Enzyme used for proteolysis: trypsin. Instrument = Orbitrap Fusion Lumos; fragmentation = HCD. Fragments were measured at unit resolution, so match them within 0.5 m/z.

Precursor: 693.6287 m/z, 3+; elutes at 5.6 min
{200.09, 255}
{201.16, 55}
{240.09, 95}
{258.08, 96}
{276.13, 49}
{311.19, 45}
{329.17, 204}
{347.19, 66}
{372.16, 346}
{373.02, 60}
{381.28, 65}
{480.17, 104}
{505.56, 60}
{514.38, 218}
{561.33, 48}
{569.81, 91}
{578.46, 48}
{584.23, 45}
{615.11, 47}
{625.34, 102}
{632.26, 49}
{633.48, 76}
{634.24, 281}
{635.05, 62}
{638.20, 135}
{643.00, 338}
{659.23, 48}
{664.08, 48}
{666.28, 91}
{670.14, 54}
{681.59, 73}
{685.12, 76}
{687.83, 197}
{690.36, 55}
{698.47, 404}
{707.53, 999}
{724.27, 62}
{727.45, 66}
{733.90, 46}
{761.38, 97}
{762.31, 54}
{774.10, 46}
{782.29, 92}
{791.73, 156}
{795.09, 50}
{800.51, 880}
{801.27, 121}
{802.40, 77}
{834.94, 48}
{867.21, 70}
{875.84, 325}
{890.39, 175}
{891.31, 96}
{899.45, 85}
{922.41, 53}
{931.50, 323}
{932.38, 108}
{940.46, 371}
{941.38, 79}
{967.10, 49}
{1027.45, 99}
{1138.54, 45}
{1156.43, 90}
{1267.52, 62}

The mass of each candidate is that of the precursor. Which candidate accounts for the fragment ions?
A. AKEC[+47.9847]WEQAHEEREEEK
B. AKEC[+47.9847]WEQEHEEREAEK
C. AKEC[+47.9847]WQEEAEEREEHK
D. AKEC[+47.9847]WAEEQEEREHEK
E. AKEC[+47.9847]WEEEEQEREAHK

Option: B; peptide: AKEC[+47.9847]WEQEHEEREAEK.

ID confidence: fairly high, 90%
Fragment annotation:
mz,ion
276.13,y2+
347.19,y3+
632.26,y5+
761.38,y6+
381.28,y6++
890.39,y7+
1027.45,y8+
514.38,y8++
1156.43,y9+
643.00,y10++
707.53,y11++
800.51,y12++
875.84,y13++
940.46,y14++
200.09,b2+
329.17,b3+
480.17,b4+
666.28,b5+
724.27,b11++
967.10,b15++
258.08,y2-H2O+
1138.54,y9-H2O+
569.81,y9-H2O++
1267.52,y10-NH3+
698.47,y11-H2O++
931.50,y14-H2O++
311.19,b3-H2O+
638.20,a5+
634.24,y10-NH3++ or y10-H2O++
687.83,precursor-H2O+++
762.31,y6+ 13C
891.31,y7+ 13C